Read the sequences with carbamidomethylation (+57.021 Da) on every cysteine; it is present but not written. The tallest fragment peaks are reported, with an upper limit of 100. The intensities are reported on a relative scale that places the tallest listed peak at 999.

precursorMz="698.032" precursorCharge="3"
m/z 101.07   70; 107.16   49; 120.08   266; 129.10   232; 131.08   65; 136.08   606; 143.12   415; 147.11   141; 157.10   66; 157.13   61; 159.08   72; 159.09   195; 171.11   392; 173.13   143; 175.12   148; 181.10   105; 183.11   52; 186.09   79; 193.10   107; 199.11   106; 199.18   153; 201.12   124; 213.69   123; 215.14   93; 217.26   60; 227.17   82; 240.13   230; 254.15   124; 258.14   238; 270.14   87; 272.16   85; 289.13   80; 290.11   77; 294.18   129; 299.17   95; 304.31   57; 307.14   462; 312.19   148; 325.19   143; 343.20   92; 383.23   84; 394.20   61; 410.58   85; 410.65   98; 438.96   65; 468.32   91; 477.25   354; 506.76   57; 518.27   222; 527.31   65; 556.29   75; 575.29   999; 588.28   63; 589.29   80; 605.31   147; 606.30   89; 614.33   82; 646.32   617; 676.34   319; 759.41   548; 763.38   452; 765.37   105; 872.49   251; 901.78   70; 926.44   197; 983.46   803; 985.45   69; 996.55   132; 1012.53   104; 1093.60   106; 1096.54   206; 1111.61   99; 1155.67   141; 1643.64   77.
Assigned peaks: 101.07 (Imm-Q); 129.10 (y1-H2O); 131.08 (SA-CO internal); 136.08 (Imm-Y); 143.12 (a2); 147.11 (y1); 159.08 (SA internal); 159.09 (Imm-W); 171.11 (b2); 173.13 (LS-CO internal); 181.10 (PT-H2O internal); 183.11 (LS-H2O internal); 186.09 (QG internal); 199.11 (PT internal); 199.18 (LI-CO internal); 201.12 (LS internal); 215.14 (TL internal); 227.17 (LI internal); 240.13 (b3-H2O); 258.14 (b3); 270.14 (APT internal); 289.13 (y2-H2O); 290.11 (y2-NH3); 294.18 (PTL-H2O internal); 299.17 (QGL internal); 307.14 (y2); 312.19 (PTL internal); 383.23 (APTL internal); 477.25 (y4); 588.28 (y5-NH3); 605.31 (y5); 614.33 (b6); 676.34 (y6); 763.38 (y7); 926.44 (y8); 983.46 (y9); 996.55 (b10); 1096.54 (y10)
Proposed peptides: {"GLSLGWAPTLIGYSAQGLCK": 0.99}
Chemical formula: C95H150N24O27S; Calculated mass: 2091.0823 Da; Observed mass: 2091.074 Da; Order not shown by the fragments: G1-L2, L4-W6, A7-L10, G17-L18

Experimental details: The sample was obtained from Dreissena rostriformis bugensis. Experimental condition: material: digestive gland. Enzymatic digestion was performed using trypsin. Data were collected on Q Exactive HF-X.